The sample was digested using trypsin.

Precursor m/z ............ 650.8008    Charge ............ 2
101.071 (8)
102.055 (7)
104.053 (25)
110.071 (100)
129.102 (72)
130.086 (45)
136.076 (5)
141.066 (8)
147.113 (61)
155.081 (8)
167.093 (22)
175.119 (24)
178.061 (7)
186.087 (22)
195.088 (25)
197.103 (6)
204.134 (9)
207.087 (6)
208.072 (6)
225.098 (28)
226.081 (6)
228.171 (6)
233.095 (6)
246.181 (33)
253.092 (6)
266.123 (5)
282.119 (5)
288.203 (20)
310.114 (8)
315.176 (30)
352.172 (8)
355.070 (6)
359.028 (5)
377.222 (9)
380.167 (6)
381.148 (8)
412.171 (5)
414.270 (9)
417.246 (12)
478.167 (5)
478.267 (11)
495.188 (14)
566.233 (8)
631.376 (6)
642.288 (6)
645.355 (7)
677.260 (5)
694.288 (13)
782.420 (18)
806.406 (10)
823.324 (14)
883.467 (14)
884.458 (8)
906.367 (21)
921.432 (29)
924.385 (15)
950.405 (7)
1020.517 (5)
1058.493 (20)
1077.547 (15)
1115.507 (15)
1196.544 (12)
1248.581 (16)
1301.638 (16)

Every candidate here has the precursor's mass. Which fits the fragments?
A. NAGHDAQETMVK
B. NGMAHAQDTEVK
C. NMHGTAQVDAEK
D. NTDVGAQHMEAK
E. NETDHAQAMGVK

A, i.e. NAGHDAQETMVK.

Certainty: confident, 99%
Identified fragments:
101.07	Q immonium
102.06	E immonium
104.05	M immonium
110.07	H immonium
129.10	y1-H2O
130.09	y1-NH3
147.11	y1
167.09	internal-GH-CO
186.09	b2
195.09	internal-GH
225.10	b3-H2O
226.08	b3-NH3
228.17	y2-H2O
233.10	internal-TM
246.18	y2
253.09	internal-HD
266.12	internal-AGH
310.11	internal-GHD
352.17	a4
377.22	y3
380.17	b4
381.15	internal-AGHD
412.17	b8 2+
478.17	b5-NH3
478.27	y4
495.19	b5
566.23	b6
642.29	prec-NH3 2+
677.26	b7-NH3
694.29	b7
806.41	y7
823.32	b8
906.37	b9-H2O
921.43	y8
924.39	b9
1058.49	y9
1115.51	y10